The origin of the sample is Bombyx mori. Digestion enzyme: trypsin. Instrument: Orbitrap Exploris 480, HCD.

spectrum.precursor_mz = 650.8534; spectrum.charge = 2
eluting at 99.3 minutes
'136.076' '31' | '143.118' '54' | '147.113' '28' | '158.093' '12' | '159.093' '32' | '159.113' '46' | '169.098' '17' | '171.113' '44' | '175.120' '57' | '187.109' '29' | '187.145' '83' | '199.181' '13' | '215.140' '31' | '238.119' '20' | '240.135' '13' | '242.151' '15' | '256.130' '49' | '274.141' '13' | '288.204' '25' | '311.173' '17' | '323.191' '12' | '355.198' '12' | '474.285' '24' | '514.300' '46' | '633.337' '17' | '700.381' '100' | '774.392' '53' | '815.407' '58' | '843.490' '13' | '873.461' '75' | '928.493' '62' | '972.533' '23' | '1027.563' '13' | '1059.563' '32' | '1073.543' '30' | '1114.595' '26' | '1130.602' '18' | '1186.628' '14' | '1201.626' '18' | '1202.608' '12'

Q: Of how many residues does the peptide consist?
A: 12 residues in total.

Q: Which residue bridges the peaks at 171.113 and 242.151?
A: The residue matching the gap of 71.038 is alanine (A), residue mass 71.037.

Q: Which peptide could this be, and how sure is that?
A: GLASVVNADWLR
Confidence: high

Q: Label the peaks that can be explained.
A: 175.120 y1, 288.204 y2, 474.285 y3, 774.392 y6, 873.461 y7, 972.533 y8, 1059.563 y9, 1130.602 y10, 171.113 b2, 242.151 b3, 158.093 y1-NH3, 311.173 b4-H2O, 143.118 a2, 159.093 imm. W
Probable second peptide in the scan: VSSVLDWPELR (2+, m/z 650.85): 187.109 b2, 274.141 b3, 514.300 y4, 700.381 y5, 815.407 y6, 928.493 y7, 1027.563 y8, 1114.595 y9, 1201.626 y10